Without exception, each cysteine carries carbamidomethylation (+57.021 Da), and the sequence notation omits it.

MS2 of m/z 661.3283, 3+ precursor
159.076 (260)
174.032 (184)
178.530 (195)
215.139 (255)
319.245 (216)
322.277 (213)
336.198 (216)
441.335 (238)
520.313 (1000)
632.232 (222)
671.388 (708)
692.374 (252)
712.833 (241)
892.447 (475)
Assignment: TGLACAAFGLQGDAEPYIK
Estimated confidence: toss-up
Fragment annotation:
520.313,y4
892.447,y8
159.076,b2 +TG

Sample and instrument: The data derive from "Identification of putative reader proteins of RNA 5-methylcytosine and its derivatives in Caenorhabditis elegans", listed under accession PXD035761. The material is from Caenorhabditis elegans. Recorded for this sample: material: whole worm lysate, RNA bait pulldown; time: gravid adult; medium: NGM plates with E. coli HB101. Digestion: trypsin. MS instrument: Q Exactive. Peaks come from MaxQuant's processed lists, in which most multiply charged fragments are given as 1+.